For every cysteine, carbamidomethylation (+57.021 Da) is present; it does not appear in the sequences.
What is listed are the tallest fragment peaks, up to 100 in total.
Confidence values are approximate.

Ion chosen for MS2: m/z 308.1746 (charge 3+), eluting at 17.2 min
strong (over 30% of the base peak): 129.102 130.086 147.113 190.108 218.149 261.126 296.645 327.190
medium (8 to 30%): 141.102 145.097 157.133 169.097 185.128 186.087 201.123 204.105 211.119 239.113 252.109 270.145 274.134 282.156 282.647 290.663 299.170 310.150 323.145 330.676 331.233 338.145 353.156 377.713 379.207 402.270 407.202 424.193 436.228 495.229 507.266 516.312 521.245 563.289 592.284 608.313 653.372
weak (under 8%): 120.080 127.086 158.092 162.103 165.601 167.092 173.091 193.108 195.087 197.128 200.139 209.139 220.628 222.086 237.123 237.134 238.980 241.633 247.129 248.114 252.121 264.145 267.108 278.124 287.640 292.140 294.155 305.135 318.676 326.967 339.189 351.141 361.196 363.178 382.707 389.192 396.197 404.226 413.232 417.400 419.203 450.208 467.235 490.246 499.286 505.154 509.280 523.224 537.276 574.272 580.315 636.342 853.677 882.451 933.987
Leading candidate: PATHNALAK (0.99)
PTMs: none
Molecular formula: C40H67N13O12
Monoisotopic mass: 921.5032 Da
Error: -1.3 ppm
Cleavages seen: 8 of 8
Neutral mass: 921.502 Da
Interpreted peaks: b5^2+ at 261.126; y1-H2O at 129.102; y1 at 147.113; y1-NH3 at 130.086; y2 at 218.149; b6^2+ at 296.645; y6^2+ at 327.190; int ATHN at 424.193; y5 at 516.312; b4 at 407.202; b4^2+ at 204.105; y3 at 331.233; y7^2+ at 377.713; int HN at 252.109; a2 at 141.102; b6 at 592.284; y6 at 653.372; y4 at 402.270; int TH at 239.113; a4 at 379.207; int NA at 186.087; int NAL at 299.170; b2 at 169.097; int HNAL at 436.228; int ATH at 310.150; int AL-CO at 157.133; int AL at 185.128; b5 at 521.245; int HNA at 323.145; int THN at 353.156; b3 at 270.145; y2-NH3 at 201.123; int AT-CO at 145.097; int TH-CO at 211.119; int AT at 173.091; y2-H2O at 200.139; int NA-CO at 158.092; y6-NH3^2+ at 318.676; b4-H2O at 389.192; y8^2+ at 413.232; y5-NH3 at 499.286; b6-H2O at 574.272; int ATH-H2O at 292.140; b6-H2O^2+ at 287.640; y8-H2O^2+ at 404.226; y6-NH3 at 636.342; b5-H2O^2+ at 252.121

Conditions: Source species: Homo sapiens. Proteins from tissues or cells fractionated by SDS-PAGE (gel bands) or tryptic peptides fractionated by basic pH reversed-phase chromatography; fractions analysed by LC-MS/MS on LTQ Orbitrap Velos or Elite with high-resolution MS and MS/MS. Recorded for this sample: clinical group: histologically normal; time: fetal; material: testis; extract: basic reversed-phase peptide fractionation; method: basic reversed-phase fractionation, LTQ Orbitrap Elite; fraction: 08. Note that fragmentation was by HCD.